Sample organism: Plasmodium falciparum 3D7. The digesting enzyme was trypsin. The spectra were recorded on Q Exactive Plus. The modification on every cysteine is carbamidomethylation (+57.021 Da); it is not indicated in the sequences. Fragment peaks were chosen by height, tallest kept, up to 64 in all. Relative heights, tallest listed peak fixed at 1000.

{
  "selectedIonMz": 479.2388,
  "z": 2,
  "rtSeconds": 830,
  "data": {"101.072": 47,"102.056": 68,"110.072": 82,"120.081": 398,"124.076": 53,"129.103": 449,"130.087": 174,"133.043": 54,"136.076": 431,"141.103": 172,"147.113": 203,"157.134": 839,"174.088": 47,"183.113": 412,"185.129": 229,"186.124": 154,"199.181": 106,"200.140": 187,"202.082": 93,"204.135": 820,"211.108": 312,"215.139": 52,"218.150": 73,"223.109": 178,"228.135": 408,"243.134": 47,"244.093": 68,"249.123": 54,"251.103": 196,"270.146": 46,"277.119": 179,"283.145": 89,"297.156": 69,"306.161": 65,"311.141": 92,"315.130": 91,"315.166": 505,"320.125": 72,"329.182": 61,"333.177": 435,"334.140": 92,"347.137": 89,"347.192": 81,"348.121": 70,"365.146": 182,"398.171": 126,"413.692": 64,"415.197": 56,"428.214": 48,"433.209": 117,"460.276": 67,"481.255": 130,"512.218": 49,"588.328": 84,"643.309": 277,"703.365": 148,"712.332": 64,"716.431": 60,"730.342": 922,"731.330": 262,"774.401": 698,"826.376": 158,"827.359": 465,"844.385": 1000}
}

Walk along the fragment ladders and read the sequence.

Since the precursor at m/z 479.2388 has charge 2+, its neutral mass is 956.463 Da.

The y ladder begins at 19.018 (water plus a proton) and is read from the C-terminus:
y1 147.113: +128.095 = K
y2 204.135: +57.022 = G
y3 333.177: +129.042 = E
y5 643.309: +310.132 = a mass that would fit F + Y
y6 730.342: +87.033 = S
y7 844.385: +114.043 = N
Going from the last y ion to the whole peptide (MH+): 113.09 = L/I

b ladder (N-terminus first), start = proton (1.007):
b2 228.135: +227.128 = a mass that would fit A + R, or L/I + N, or Q + V
b3 315.166: +87.031 = S

These singly charged ions give only part of the sequence: LNS(310.132 Da)EGK. L = Leu or Ile.

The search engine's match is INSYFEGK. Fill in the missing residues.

YF weighs 310.132, for the gap of 310.132.
Peptide mass: 956.460 Da (calculated).

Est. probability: 99%
Fragment matches: 102.056 (imm(E)), 120.081 (imm(F)), 129.103 (y1-H2O), 130.087 (y1-NH3), 136.076 (imm(Y)), 147.113 (y1), 174.088 (internal NS-CO), 186.124 (y2-H2O), 200.140 (a2), 202.082 (internal NS), 204.135 (y2), 211.108 (b2-NH3), 223.109 (internal SY-CO), 228.135 (b2), 249.123 (internal FE-CO), 251.103 (internal SY), 277.119 (internal FE), 283.145 (internal YF-CO), 297.156 (b3-H2O), 311.141 (internal YF), 315.166 (b3), 333.177 (y3), 334.140 (internal FEG), 347.137 (internal NSY-H2O), 365.146 (internal NSY), 398.171 (internal SYF), 413.692 (y7-H2O²⁺), 512.218 (internal NSYF), 643.309 (y5), 712.332 (y6-H2O), 730.342 (y6), 826.376 (y7-H2O), 827.359 (y7-NH3), 844.385 (y7)